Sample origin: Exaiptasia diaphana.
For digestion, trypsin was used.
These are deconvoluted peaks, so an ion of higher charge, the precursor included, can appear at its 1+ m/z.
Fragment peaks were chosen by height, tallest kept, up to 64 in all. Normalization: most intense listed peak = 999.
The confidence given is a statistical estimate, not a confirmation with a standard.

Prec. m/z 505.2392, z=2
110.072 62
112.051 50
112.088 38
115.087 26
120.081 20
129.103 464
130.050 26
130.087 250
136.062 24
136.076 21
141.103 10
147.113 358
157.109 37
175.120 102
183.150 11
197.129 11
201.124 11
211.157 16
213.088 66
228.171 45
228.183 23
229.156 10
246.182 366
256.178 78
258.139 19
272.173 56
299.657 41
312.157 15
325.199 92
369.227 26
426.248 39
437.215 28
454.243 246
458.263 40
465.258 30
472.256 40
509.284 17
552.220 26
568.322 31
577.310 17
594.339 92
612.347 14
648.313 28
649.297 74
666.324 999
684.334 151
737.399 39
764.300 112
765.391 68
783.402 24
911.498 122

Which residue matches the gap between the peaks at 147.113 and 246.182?
The spacing comes out at 99.069. That corresponds to valine (V), residue mass 99.068.

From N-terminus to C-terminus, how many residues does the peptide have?
Number of residues: 8.

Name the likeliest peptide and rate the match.
- RVS[Phospho]EPDVK | firm

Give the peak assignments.
b6-H3PO4 666.324
y1-H2O 129.103
y2 246.182
y1 147.113
y1-NH3 130.087
b4-H3PO4 454.243
b6 764.300
b3-H3PO4 325.199
b2 256.178
b7-H3PO4 765.391
int(PD) 213.088
y2-H2O 228.171
y4 458.263
immonium R-NH3 112.088
b4 552.220
a2 228.183
int(PDV) 312.157
y2-NH3 229.156